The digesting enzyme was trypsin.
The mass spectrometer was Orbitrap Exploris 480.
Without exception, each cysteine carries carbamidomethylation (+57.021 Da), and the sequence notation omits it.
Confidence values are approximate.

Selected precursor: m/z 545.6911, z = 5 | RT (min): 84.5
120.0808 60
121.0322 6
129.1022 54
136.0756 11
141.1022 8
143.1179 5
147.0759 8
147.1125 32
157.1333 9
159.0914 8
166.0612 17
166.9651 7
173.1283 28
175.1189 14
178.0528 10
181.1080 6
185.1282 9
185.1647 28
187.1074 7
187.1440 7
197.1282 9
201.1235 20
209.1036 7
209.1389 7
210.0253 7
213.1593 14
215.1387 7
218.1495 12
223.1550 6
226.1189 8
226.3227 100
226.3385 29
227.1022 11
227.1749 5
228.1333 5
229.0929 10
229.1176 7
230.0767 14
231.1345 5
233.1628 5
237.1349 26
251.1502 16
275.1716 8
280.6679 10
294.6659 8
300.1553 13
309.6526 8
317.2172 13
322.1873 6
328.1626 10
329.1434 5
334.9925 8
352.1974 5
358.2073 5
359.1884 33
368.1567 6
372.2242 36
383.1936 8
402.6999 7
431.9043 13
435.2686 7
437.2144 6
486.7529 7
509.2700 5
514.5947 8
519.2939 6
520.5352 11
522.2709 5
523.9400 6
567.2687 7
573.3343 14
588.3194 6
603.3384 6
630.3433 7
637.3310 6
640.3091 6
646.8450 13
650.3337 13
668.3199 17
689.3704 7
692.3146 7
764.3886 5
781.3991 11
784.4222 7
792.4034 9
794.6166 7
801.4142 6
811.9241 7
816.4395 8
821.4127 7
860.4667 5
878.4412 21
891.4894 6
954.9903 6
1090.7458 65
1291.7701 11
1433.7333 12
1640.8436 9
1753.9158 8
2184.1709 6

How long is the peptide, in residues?
It contains 24 residues.

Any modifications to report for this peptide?
No modification to report.

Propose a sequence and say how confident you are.
VHITHEVSSLDTLHALIAHMFPQK (99%)

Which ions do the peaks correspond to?
120.0808 (Imm-F); 129.1022 (y1-H2O); 372.2242 (y3); 359.1884 (b6 2+); 147.1125 (y1); 237.1349 (b2); 650.3337 (y5); 646.8450 (y11 2+); 1640.8436 (b15); 792.4034 (y21 3+); 816.4395 (b7); 1753.9158 (b16); 294.6659 (b5 2+); 275.1716 (y2); 486.7529 (b9-H2O 2+); 209.1389 (a2); 811.9241 (b15-H2O 2+); 435.2686 (internal LHAL); 322.1873 (internal LHA); 368.1567 (internal THE); 588.3194 (b5); 954.9903 (y17 2+); 519.2939 (y4); 523.9400 (b14 3+); 352.1974 (internal HIT)

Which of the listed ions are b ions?
b2, b5, b6, b7, b14, b15 and b16.

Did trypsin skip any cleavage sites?
Zero missed sites.

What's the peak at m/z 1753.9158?
m/z 1753.9158 is assigned as b16, that is, the first 16 residues (VHITHEVSSLDTLHAL), charge 1+.